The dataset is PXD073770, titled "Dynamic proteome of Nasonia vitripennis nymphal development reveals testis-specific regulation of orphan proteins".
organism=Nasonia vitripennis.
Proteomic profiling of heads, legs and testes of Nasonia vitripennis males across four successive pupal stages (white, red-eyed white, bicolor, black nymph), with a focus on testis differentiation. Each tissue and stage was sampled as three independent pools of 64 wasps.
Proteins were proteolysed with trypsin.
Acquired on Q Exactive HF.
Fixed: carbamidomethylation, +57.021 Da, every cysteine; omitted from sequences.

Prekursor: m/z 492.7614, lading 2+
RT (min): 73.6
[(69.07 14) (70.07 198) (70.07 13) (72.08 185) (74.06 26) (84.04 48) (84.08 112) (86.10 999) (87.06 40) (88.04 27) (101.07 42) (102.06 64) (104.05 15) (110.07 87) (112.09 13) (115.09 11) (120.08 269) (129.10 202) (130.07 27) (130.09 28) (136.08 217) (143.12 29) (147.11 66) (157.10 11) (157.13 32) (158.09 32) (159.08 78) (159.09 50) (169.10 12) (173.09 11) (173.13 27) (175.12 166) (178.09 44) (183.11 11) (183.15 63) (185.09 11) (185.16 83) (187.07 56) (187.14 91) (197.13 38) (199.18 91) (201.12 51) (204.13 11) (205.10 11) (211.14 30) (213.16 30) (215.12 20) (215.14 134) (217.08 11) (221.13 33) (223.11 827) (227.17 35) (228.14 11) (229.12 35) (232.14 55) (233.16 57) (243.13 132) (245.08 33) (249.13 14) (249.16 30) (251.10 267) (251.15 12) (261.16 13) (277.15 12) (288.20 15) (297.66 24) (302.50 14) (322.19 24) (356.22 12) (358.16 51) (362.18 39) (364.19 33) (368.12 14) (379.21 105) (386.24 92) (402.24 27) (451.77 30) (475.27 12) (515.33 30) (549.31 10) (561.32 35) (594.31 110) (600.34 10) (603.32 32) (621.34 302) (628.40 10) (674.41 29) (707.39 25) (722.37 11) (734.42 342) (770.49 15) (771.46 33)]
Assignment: SYLELFGR
Est. probability: 99%
Other contenders: none close
PTMs: none
Monoisotopic mass: 983.5076 Da
Bonds covered: 5 of 7
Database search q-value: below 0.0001
Source protein: RNA (guanine-9-)-methyltransferase domain-containing protein 1 (100121051, A0A7M7G648)
Location: 286-293
Matched peaks: 175.12 = y1, 232.14 = y2, 379.21 = y3, 621.34 = y5, 734.42 = y6, 251.10 = b2, 364.19 = b3, 158.09 = y1-17, 215.12 = y2-17, 362.18 = y3-17, 475.27 = y4-17, 603.32 = y5-18, 223.11 = a2, 205.10 = int FG, 215.14 = int LE-28, 233.16 = int LF-28, 243.13 = int LE, 249.16 = int YL-28, 261.16 = int LF, 277.15 = int YL, 356.22 = int LEL, 84.04 = immonium E-18, 86.10 = immonium L/I, 102.06 = immonium E, 112.09 = immonium R-17, 120.08 = immonium F, 136.08 = immonium Y